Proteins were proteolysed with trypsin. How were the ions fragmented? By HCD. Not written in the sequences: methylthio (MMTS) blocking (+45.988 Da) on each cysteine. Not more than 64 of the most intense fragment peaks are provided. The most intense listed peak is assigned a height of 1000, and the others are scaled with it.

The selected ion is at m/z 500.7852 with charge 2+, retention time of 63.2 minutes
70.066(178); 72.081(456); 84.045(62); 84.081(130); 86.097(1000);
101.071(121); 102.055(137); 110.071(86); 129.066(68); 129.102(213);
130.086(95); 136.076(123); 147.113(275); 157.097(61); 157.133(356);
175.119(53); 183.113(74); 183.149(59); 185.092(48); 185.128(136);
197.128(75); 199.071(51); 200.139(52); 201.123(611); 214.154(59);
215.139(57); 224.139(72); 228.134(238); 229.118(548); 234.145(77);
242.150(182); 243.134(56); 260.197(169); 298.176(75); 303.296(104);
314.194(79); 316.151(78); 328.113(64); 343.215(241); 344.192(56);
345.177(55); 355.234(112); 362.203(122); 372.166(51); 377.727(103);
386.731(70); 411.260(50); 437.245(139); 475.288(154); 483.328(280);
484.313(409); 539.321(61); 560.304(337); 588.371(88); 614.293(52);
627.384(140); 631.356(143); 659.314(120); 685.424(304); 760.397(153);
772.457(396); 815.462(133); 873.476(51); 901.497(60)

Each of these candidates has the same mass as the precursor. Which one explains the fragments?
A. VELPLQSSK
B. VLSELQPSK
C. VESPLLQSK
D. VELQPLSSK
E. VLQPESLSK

Option C. Matched b and y ions per candidate: 6 for A, 3 for B, 12 for C, 6 for D and 3 for E.

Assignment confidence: 0.99
Matched peaks: 147.113 y1, 234.145 y2, 362.203 y3, 475.288 y4, 588.371 y5, 685.424 y6, 343.215 y6++, 772.457 y7, 386.731 y7++, 901.497 y8, 229.118 b2, 316.151 b3, 129.102 y1-H2O, 130.086 y1-NH3, 344.192 y3-H2O, 345.177 y3-NH3, 377.727 y7-H2O++, 201.123 a2, 157.097 SP-CO internal, 185.092 SP internal, 214.154 LQ-CO internal, 242.150 LQ internal, 298.176 SPL internal, 355.234 LLQ internal, 411.260 SPLL internal, 539.321 PLLQS internal, 70.066 imm(P), 72.081 imm(V), 84.045 imm(E-H2O), 84.081 imm(K-NH3), 86.097 imm(L/I), 101.071 imm(Q), 102.055 imm(E)